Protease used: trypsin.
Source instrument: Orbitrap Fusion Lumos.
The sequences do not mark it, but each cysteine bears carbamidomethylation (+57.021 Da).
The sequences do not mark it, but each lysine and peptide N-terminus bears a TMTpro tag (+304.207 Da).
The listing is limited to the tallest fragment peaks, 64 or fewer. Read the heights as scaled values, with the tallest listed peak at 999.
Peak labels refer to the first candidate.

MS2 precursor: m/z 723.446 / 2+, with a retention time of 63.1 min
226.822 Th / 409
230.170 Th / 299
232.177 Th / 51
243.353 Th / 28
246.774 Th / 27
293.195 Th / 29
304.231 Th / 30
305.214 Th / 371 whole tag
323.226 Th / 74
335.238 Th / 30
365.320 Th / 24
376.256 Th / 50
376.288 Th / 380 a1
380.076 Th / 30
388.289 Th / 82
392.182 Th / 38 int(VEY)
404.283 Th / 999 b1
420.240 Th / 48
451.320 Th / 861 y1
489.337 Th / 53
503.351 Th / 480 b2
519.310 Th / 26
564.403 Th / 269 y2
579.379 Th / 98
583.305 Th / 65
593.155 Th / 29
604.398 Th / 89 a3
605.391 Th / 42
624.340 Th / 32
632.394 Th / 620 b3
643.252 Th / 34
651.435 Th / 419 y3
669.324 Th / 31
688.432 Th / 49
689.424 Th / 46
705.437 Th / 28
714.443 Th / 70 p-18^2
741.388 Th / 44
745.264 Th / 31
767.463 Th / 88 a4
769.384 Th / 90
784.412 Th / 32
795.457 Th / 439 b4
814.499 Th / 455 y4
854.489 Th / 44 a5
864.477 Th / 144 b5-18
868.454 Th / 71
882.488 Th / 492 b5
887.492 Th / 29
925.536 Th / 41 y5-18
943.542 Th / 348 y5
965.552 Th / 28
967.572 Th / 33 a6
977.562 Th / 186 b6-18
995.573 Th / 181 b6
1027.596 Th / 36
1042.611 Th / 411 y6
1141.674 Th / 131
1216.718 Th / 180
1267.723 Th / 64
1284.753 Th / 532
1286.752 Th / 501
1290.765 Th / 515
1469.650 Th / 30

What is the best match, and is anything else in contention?
VVEYSIK
Reliability: 99%
Probably mixed in: DYWVGAK (2+), giving y3 579.38, b2 583.31, b3 769.38, b4 868.45, y6 1027.60